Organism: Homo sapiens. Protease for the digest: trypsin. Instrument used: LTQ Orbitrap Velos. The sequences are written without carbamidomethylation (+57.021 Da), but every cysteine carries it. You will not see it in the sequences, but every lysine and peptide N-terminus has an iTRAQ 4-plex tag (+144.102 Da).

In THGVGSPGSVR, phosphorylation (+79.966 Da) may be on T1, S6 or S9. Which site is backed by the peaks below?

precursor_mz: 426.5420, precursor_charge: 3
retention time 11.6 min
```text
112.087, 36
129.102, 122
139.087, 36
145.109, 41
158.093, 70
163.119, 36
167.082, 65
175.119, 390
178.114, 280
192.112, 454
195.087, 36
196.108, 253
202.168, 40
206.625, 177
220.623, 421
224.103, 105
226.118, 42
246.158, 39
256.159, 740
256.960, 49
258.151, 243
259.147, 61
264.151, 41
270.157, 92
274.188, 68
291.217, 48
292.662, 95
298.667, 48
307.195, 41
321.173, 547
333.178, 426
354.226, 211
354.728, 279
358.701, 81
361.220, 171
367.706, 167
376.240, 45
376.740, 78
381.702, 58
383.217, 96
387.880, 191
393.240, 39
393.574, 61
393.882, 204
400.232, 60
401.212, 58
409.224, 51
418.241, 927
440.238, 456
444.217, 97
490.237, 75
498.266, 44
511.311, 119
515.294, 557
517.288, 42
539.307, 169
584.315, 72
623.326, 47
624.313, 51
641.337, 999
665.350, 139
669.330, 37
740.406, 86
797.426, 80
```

Site = S6; peptide = THGVGS[Phospho]PGSVR. The signal assigned to y5^2+ at 258.151, y4 at 418.241 and y5 at 515.294 is compatible with S6 and not with S9. On the basis of b2^2+ at 192.112, b3^2+ at 220.623 and b3 at 440.238, the site that fits is S6, not T1.

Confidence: very strong
Annotation: 641.337 = y7-98, 418.241 = y4, 515.294 = y5, 321.173 = y7-98^2+, 440.238 = b3, 192.112 = b2^2+, 333.178 = b6-98^2+, 220.623 = b3^2+, 175.119 = y1, 258.151 = y5^2+, 393.882 = precursor-98^3+, 361.220 = y3, 539.307 = b4, 665.350 = b6-98, 511.311 = a4, 383.217 = b2, 292.662 = y6-98^2+, 270.157 = b4^2+, 740.406 = y8-98, 797.426 = y9-98, 584.315 = y6-98, 158.093 = y1-17, 274.188 = y2, 400.232 = y4-18, 401.212 = y4-17, 381.702 = b7-98^2+, 298.667 = b5^2+, 498.266 = y5-17, 145.109 = whole tag, 246.158 = b1, 195.087 = HG internal, 112.087 = imm R-17